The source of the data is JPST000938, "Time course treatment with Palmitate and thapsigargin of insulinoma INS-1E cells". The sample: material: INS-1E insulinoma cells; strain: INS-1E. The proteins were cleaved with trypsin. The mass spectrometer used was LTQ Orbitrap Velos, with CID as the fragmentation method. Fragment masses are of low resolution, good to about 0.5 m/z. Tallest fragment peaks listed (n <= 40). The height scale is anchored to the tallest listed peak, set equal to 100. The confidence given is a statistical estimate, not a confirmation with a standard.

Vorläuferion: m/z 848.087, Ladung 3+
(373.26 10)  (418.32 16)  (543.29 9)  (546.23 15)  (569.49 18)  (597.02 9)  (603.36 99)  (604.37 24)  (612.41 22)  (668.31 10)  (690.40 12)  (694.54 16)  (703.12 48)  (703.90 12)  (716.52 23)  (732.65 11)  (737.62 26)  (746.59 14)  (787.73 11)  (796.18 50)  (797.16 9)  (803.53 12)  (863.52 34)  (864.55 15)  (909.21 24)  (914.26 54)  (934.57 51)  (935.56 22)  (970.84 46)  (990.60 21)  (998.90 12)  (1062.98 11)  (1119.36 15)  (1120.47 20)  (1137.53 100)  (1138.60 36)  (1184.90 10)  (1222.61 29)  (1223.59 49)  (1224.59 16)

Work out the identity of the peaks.
y3 418.32
y4 546.23
y5 603.36
y6 716.52
y7 863.52
y8 934.57
b6 990.60
b7 1137.53
b7++ 569.49
b14++ 914.26
b15++ 970.84
b17++ 1062.98
b19++ 1184.90
y13-H2O++ 694.54
b11-H2O++ 746.59
b12-H2O++ 796.18
b10-H2O++ or y13++ 703.12
y7 M+1 864.55
y8 M+1 935.56
b7 M+1 1138.60

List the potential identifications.
#1 [iTRAQ8plex]-AEQENNFPTSSVAFLGQNER - 99%

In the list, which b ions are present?
b6, b7, b14, b15, b17 and b19.